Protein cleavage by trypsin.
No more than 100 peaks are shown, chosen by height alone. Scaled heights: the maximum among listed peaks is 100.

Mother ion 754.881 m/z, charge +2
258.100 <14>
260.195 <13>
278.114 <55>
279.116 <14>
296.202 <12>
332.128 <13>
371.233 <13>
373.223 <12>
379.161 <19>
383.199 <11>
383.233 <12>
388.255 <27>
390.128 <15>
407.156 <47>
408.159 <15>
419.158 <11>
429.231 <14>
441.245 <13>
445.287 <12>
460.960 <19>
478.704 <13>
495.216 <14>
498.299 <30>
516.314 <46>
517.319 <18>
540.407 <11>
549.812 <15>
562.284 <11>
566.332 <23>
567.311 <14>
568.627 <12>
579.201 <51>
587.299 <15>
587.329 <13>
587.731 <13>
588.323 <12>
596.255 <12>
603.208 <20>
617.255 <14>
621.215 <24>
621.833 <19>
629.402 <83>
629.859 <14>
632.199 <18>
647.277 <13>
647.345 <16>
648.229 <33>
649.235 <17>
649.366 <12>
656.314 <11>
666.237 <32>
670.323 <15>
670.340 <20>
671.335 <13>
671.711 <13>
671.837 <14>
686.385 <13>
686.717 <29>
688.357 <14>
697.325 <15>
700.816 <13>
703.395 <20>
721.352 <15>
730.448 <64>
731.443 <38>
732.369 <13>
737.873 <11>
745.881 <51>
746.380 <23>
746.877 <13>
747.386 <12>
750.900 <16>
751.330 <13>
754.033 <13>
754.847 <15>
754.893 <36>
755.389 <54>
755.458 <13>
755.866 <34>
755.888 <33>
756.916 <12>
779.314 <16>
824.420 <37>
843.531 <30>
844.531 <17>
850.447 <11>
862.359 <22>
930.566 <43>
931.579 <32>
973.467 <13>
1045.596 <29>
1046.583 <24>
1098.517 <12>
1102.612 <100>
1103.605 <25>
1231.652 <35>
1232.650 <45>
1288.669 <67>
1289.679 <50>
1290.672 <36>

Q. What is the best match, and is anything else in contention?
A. (+57.02)-YGEGDSLTLQQLK
How sure: fairly confident, 90%

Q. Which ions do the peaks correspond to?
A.
- y2+, 260.195
- b2+, 278.114
- b2+ 13C, 279.116
- y3-NH3+, 371.233
- a3+, 379.161
- y3+, 388.255
- b3+, 407.156
- b3+ 13C, 408.159
- y4+, 516.314
- y4+ 13C, 517.319
- b5+, 579.201
- y5+, 629.402
- b6-H2O+, 648.229
- b6-H2O+ 13C, 649.235
- b6+, 666.237
- y6+, 730.448
- parent-H2O++, 745.881
- parent-H2O++ 13C, 746.380
- parent-H2O++ 13C2, 746.877
- a7+, 751.330
- b7+, 779.314
- y7+, 843.531
- y7+ 13C, 844.531
- b8-H2O+, 862.359
- y8+, 930.566
- y9+, 1045.596
- y10+, 1102.612
- y10+ 13C, 1103.605
- y11+, 1231.652
- y11+ 13C, 1232.650
- y12+, 1288.669
- y12+ 13C, 1289.679
- y12+ 13C2, 1290.672